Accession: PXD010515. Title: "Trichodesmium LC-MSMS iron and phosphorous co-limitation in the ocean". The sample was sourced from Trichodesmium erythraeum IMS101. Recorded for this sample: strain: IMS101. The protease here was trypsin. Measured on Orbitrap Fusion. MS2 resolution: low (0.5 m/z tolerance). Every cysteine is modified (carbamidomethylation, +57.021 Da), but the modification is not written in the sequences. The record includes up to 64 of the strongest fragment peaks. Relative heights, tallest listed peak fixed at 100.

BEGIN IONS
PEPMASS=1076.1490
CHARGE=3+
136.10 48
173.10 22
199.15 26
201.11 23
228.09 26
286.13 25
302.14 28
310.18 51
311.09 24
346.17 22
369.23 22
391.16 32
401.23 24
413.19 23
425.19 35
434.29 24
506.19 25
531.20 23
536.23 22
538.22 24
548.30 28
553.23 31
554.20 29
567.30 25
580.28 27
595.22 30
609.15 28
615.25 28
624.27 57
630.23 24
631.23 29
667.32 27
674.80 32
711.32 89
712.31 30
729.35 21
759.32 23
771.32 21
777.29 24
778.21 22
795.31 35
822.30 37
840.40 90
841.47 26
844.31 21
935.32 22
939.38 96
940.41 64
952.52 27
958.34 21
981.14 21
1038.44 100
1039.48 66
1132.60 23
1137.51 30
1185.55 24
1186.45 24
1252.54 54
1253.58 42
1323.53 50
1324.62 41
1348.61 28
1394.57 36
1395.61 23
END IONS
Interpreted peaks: 310.18 [y_2]; 425.19 [y_3]; 553.23 [y_4]; 624.27 [y_5]; 711.32 [y_6]; 840.40 [y_7]; 939.38 [y_8]; 1038.44 [y_9]; 1137.51 [y_10]; 1252.54 [y_11]; 1323.53 [y_12]; 1394.57 [y_13]; 771.32 [y_14(2+)]; 822.30 [y_15(2+)]; 580.28 [b_5]; 667.32 [b_6]; 795.31 [b_7]; 958.34 [b_8]; 952.52 [b_17(2+)]; 536.23 [y_4-17]; 346.17 [b_3-18]; 777.29 [b_7-18]; 1186.45 [b_11-17]; 1348.61 [b_12-18]; 136.10 [immonium Y]; 712.31 [y_6 13C]; 841.47 [y_7 13C]; 940.41 [y_8 13C]; 1039.48 [y_9 13C]; 1253.58 [y_11 13C]; 1324.62 [y_12 13C]; 1395.61 [y_13 13C]
Best candidate: YSLTDSQYSGTYFATM(+15.99)AADVVVESAQDYK
Chance of being right: 0.99
Also possible: none
Modifications: oxidation on M16 | Molecular formula: C142H208N32O52S | Mass error: -2.6 ppm | Bond coverage: 18 of 28 | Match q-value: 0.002 | Observed mass: 3225.425 Da | Order taken from the database: Y1-D5, S9-A14, Y28-K29